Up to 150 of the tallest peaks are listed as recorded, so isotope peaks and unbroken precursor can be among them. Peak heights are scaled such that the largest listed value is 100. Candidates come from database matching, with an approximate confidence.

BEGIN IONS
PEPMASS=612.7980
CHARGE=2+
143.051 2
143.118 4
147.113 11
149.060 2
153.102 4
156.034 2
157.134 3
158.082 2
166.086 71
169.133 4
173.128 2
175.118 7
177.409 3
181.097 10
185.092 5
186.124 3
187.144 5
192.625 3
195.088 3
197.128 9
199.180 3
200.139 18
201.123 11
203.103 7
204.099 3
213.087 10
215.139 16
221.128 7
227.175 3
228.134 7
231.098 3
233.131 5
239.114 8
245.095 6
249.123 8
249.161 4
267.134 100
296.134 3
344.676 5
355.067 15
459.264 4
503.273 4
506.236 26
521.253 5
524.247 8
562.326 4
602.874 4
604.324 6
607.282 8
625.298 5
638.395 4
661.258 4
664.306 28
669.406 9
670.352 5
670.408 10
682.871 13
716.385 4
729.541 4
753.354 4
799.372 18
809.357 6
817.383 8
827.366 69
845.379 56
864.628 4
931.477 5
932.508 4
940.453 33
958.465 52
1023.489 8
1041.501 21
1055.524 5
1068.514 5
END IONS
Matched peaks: [(166.09, "y1+"), (267.13, "y2+"), (231.10, "b2+"), (524.25, "b5+"), (625.30, "b6+"), (845.38, "b8+"), (958.47, "b9+"), (249.12, "y2-H2O+"), (213.09, "b2-H2O+"), (506.24, "b5-H2O+"), (607.28, "b6-H2O+"), (664.31, "b7-H2O+"), (827.37, "b8-H2O+"), (940.45, "b9-H2O+"), (1041.50, "b10-H2O+"), (521.25, "b10-H2O++"), (203.10, "a2+"), (817.38, "a8+"), (173.13, "int TV-CO"), (187.14, "int LT-CO"), (195.09, "int GH"), (197.13, "int LT-H2O"), (201.12, "int TV"), (215.14, "int LT"), (239.11, "int HT"), (296.13, "int GHT")]
Assignment: ETVGHTGYLTF
Probability correct: 0.99
Theoretical neutral mass: 1223.5823 Da
Intensity explained: 68%
Backbone bonds with an ion: 6 of 10
Source protein: tRNA (adenine(58)-N(1))-methyltransferase catalytic subunit TRMT61A (Trmt61a, Q80XC2)
Protein positions: 274-284
Protein's organism: Mus musculus
Measured neutral mass: 1223.581 Da
Residues whose order the peaks leave open: E1-T2, V3-H5, G7-Y8

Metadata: This one is from Mus musculus. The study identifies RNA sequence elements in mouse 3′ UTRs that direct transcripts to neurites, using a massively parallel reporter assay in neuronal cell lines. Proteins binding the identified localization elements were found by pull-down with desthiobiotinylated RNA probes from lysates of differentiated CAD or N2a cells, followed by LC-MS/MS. Experimental condition: material: RNA pull-down eluate from differentiated neuronal cell lysate; extract: desthiobiotinylated RNA affinity purification. Digestion of the proteins employed trypsin. Instrument = Q Exactive HF. Multiply charged fragments may be listed at their singly charged m/z, since the data were charge-deconvoluted.